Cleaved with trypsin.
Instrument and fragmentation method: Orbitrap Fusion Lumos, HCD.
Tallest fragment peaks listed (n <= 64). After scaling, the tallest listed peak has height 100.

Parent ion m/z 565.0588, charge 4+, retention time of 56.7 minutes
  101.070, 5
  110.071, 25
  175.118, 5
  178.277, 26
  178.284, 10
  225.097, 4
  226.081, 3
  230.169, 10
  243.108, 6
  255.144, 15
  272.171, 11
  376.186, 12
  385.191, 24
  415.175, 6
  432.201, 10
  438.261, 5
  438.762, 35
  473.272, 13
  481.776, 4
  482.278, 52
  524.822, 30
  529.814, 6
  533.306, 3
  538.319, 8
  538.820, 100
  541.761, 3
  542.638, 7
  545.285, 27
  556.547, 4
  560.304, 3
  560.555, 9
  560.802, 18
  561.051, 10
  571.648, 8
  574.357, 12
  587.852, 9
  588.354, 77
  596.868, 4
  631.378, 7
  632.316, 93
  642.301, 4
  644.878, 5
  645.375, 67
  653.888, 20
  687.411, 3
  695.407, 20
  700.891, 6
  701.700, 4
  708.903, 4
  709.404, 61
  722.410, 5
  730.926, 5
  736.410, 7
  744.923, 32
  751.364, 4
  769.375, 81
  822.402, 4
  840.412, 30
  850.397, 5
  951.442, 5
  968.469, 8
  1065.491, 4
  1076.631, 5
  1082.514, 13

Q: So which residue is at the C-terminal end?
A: Arginine (R)

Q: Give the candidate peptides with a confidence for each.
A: [TMT6plex]-SSK[TMT6plex]DSLVNQAHSLC[Carbamidomethyl]PR
P(correct): 99%
Other possibilities: n/a

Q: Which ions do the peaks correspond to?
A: 101.070 = Imm-Q | 110.071 = Imm-H | 175.118 = y1 | 225.097 = HS internal | 230.169 = whole tag | 243.108 = NQ internal | 255.144 = y2-NH3 | 272.171 = y2 | 376.186 = y6-H2O^2 | 385.191 = y6^2 | 415.175 = y3-NH3 | 432.201 = y3 | 438.762 = b4^2 | 473.272 = b5-H2O^2 | 482.278 = b5^2 | 529.814 = b6-H2O^2 | 538.820 = b6^2 | 541.761 = y9^2 | 542.638 = b11^3 | 545.285 = y4 | 560.555 = prec-H2O^4 | 560.802 = prec-NH3^4 | 561.051 = prec-NH3^4 isotope | 571.648 = b12^3 | 588.354 = b7^2 | 632.316 = y5 | 645.375 = b8^2 | 700.891 = b9-NH3^2 | 709.404 = b9^2 | 736.410 = b10-NH3^2 | 744.923 = b10^2 | 751.364 = y6-H2O | 769.375 = y6 | 822.402 = y7-H2O | 840.412 = y7 | 951.442 = y8-NH3 | 968.469 = y8 | 1065.491 = y9-NH3 | 1076.631 = b6 | 1082.514 = y9

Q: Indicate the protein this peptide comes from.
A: Apolipoprotein C-IV (APOC4, A0A8C0M367, Canis lupus), residues 99 to 114.

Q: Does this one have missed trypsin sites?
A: 1 left uncut: after K3.